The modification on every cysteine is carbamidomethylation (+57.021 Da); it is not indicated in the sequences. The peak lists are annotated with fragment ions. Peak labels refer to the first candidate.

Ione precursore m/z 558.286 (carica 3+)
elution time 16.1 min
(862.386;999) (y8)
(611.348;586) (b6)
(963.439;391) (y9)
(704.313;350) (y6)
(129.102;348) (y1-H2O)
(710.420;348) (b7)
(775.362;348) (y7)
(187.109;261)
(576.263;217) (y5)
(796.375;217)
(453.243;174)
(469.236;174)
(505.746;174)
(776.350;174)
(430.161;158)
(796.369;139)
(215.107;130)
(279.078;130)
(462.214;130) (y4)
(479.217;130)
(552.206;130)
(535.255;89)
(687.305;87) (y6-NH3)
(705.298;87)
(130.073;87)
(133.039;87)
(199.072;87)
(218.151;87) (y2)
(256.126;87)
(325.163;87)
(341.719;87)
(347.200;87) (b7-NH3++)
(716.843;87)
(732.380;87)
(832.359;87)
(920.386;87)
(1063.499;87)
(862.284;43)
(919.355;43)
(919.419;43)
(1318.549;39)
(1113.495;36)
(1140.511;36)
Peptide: KIPASNVTSAQNDEAK (confident, 99%)
Formula: C69H117N21O27; Monoisotopic mass: 1671.8428 Da; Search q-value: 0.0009; Source protein: Uncharacterized protein LOC101510359 (LOC101510359, A0A1S2XWY3); Position in protein: 113-128; Species: Cicer arietinum; Measured neutral mass: 1671.836 Da

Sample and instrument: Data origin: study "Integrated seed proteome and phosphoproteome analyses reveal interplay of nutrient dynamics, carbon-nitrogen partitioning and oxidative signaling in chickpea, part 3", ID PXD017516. Species: Cicer arietinum. The digesting enzyme was trypsin. Run on TripleTOF 6600.